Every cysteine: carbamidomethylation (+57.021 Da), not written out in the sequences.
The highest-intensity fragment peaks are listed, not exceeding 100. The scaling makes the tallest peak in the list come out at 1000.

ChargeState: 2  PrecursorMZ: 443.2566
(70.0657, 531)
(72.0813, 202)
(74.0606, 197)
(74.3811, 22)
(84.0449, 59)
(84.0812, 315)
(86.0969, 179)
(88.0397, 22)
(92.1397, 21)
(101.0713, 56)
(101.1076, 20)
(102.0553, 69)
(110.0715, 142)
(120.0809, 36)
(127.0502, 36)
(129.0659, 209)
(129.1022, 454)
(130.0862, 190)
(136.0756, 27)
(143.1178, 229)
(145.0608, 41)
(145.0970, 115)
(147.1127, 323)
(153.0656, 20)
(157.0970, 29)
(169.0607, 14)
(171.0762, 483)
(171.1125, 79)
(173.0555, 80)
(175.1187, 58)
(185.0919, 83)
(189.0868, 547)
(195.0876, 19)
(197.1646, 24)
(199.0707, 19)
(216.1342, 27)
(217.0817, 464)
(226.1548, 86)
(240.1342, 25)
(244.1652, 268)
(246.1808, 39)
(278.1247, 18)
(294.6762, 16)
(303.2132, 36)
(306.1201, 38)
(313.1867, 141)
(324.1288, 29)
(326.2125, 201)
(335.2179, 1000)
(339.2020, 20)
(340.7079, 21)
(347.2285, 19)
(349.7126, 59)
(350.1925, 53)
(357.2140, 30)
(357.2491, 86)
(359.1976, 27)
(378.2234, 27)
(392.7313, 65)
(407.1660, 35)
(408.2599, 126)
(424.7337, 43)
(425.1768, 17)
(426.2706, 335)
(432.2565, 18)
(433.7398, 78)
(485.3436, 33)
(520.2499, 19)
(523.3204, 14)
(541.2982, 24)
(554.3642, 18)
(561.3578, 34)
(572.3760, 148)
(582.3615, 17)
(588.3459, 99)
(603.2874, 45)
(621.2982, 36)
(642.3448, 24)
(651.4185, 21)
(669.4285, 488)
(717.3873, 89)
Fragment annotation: 335.2179 = y6^2 | 189.0868 = a2 | 70.0657 = P immonium | 669.4285 = y6 | 217.0817 = b2 | 129.1022 = y1-H2O | 426.2706 = int. PSKL | 147.1127 = y1 | 84.0812 = K-NH3 immonium | 244.1652 = y2 | 326.2125 = y6-H2O^2 | 74.0606 = a1 | 130.0862 = y1-NH3 | 86.0969 = L/I immonium | 572.3760 = y5 | 313.1867 = int. PSK | 357.2491 = y3 | 226.1548 = y2-H2O | 185.0919 = int. PS | 392.7313 = y7^2 | 485.3436 = y4 | 157.0970 = int. PS-CO | 216.1342 = int. SK | 642.3448 = b6 | 88.0397 = D immonium | 651.4185 = y6-H2O | 101.1076 = K immonium | 199.0707 = b2-H2O | 554.3642 = y5-H2O | 523.3204 = int. PSKLP
Candidate: TDPSKLPK, probability 99%
Precursor error: +2.2 ppm | Share of listed intensity explained: 67% | Bonds covered: 7 of 7 | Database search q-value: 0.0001 | Source protein: Phosphoenolpyruvate carboxykinase [GTP] (pckG, A3DJE3) | Species: Acetivibrio thermocellus | Observed mass: 884.499 Da

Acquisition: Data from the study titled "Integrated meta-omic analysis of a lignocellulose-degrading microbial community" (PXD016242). The sample: organism: SEM1b microbial consortium (Ruminiclostridium thermocellum, Coprothermobacter proteolyticus, Methanothermobacter thermautotrophicus and others); material: cells from culture; medium: spruce cellulose medium; time: 23 h. Proteolysis was carried out with trypsin. How were the spectra acquired? On Q Exactive, using HCD.